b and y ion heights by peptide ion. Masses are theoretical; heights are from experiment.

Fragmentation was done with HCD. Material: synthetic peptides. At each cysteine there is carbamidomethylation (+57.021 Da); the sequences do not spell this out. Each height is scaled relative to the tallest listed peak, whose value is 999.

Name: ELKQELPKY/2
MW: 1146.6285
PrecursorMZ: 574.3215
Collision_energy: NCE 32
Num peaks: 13
182.081 365 y1
310.176 433 y2
407.229 999 y3
453.258 184 y7^2
483.785 173 b8^2
499.287 503 b4
509.800 83 y8^2
520.313 176 y4
628.330 210 b5
649.356 65 y5
741.414 285 b6
777.414 251 y6
905.509 340 y7

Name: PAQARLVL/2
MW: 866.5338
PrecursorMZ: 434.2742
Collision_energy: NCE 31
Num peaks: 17
132.102 75 y1
169.097 272 b2
231.170 25 y2
262.651 132 b5^2
297.156 72 b3
319.193 228 b6^2
350.229 3 y6^2
368.193 10 b4
368.727 109 b7^2
385.748 2 y7^2
500.355 51 y4
524.294 62 b5
571.393 275 y5
637.378 132 b6
699.451 763 y6
736.446 84 b7
770.488 999 y7

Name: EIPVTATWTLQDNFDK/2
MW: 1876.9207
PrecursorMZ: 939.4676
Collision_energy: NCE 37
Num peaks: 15
147.113 300 y1
243.134 527 b2
262.140 418 y2
340.187 86 b3
409.208 402 y3
523.251 867 y4
638.278 855 y5
766.337 498 y6
879.421 689 y7
980.468 999 y8
1166.548 619 y9
1267.595 433 y10
1338.632 287 y11
1439.680 442 y12
1635.801 65 y14

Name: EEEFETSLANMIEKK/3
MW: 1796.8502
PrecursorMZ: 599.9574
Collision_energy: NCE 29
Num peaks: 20
147.113 178 y1
259.092 117 b2
275.208 207 y2
381.713 32 y6^2
404.250 135 y3
417.231 112 y7^2
473.773 176 y8^2
517.289 321 y9^2
567.813 999 y10^2
632.334 871 y11^2
648.375 112 y5
705.869 841 y12^2
762.418 369 y6
770.390 430 y13^2
833.455 476 y7
834.911 33 y14^2
946.539 192 y8
1033.571 255 y9
1134.619 181 y10
1263.661 30 y11

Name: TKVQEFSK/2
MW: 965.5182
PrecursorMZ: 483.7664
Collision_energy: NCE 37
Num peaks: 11
147.113 448 y1
230.150 432 b2
234.145 497 y2
329.218 198 b3
381.213 507 y3
433.243 177 y7^2
510.256 374 y4
586.320 36 b5
638.314 352 y5
737.383 999 y6
865.478 38 y7